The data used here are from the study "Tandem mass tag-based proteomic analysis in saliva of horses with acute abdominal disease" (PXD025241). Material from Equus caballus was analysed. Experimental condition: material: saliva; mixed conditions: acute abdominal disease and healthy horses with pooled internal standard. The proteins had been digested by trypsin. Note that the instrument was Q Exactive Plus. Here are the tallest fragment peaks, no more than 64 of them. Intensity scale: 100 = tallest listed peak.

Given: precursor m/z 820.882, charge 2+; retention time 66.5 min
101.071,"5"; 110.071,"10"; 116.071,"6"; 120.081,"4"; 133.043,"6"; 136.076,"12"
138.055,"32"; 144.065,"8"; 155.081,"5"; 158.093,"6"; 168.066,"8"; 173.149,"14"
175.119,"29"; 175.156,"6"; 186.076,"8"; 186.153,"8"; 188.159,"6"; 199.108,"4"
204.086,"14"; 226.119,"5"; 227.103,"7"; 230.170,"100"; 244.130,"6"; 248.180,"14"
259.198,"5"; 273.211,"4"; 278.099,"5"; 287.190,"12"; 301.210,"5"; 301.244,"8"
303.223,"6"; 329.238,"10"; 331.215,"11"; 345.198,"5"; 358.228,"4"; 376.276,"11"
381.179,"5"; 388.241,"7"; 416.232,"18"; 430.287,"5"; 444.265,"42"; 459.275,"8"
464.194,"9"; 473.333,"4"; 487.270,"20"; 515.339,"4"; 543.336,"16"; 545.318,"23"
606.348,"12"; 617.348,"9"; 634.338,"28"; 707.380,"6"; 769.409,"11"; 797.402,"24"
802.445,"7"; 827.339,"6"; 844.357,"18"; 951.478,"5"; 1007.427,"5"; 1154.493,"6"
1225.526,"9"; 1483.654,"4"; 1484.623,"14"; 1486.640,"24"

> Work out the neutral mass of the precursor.
By the relation M = (m/z − 1.00728) × 2, M is 1639.749 Da.

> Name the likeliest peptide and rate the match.
[+229.1629]-GEAFYPGPEC[+57.0215]ER (prob. 0.99)

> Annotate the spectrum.
| m/z | ion |
|---|---|
| 120.081 | imm(F) |
| 133.043 | imm(C(cam)) |
| 136.076 | imm(Y) |
| 158.093 | y1-NH3 |
| 175.119 | y1 |
| 230.170 | cleaved tag |
| 259.198 | a1 |
| 287.190 | b1 |
| 381.179 | int PGPE |
| 388.241 | a2 |
| 416.232 | b2 |
| 459.275 | a3 |
| 464.194 | y3 |
| 487.270 | b3 |
| 606.348 | a4 |
| 634.338 | b4 |
| 769.409 | a5 |
| 797.402 | b5 |
| 827.339 | y7-NH3 |
| 844.357 | y7 |
| 951.478 | b7 |
| 1007.427 | y8 |
| 1154.493 | y9 |
| 1225.526 | y10 |

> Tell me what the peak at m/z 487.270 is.
The signal at m/z 487.270 corresponds to b3, namely the first 3 residues (GEA), charge 1+.

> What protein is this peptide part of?
Fc gamma binding protein (FCGBP, A0A3Q2I7S8), residues 2101 to 2112.